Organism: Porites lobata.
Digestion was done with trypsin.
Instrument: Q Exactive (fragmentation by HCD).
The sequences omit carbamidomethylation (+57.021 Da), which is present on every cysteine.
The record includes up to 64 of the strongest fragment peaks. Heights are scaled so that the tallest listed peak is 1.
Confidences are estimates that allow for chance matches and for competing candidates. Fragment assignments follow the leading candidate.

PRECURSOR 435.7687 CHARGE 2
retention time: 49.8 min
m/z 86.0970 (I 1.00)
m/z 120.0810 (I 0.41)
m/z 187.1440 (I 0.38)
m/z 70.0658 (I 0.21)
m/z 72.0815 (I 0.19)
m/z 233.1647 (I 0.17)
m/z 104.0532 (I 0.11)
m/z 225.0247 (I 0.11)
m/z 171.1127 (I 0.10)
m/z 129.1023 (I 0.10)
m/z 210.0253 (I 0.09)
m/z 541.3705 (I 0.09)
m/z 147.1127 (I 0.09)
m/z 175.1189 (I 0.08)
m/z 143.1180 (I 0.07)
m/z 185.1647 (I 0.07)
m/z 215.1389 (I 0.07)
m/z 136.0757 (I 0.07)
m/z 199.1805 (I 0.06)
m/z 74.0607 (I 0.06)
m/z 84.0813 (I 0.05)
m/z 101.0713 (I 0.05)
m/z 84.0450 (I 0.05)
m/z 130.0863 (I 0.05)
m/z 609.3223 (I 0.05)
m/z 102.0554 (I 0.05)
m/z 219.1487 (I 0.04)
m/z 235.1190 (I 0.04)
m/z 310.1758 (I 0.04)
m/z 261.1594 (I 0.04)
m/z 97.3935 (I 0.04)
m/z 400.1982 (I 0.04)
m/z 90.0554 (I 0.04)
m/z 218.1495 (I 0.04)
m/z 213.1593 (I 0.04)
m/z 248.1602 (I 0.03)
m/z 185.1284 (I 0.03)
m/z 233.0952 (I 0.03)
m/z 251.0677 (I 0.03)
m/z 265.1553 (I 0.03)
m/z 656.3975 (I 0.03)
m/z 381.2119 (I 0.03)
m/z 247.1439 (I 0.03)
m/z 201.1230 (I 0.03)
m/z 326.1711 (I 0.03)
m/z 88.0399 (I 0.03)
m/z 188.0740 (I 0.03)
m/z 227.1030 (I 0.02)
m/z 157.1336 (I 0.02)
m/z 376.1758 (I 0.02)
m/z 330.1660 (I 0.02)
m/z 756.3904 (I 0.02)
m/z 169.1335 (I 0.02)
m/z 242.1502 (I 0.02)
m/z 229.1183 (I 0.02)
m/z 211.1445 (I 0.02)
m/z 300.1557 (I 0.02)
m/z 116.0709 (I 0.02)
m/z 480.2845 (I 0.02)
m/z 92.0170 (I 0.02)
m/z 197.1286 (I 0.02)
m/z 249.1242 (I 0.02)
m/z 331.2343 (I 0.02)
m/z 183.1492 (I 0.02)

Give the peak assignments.
70.0658 = imm. P | 74.0607 = a1 | 84.0813 = imm. K-NH3 | 86.0970 = imm. L/I | 88.0399 = imm. D | 129.1023 = y1-H2O | 130.0863 = y1-NH3 | 147.1127 = y1 | 157.1336 = internal LA-CO | 183.1492 = internal PL-CO | 185.1284 = internal LA | 187.1440 = a2 | 197.1286 = b2-H2O | 201.1230 = y2-NH3 | 211.1445 = internal PL | 215.1389 = b2 | 218.1495 = y2 | 229.1183 = internal LD | 326.1711 = internal LDP | 330.1660 = b3 | 331.2343 = y3 | 541.3705 = y5 | 656.3975 = y6

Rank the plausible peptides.
TLDPLLAK (0.98)

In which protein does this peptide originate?
PCI domain-containing protein (PLOB_00006887, A0ABN8QKN4), residues 166 to 173.

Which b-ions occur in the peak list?
b2 and b3.

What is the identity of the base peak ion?
m/z 86.0970 is assigned as imm. L/I, that is, the immonium ion of leucine or isoleucine.

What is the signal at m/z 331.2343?
For m/z 331.2343, the assignment is y3: the last 3 residues (LAK), charge 1+.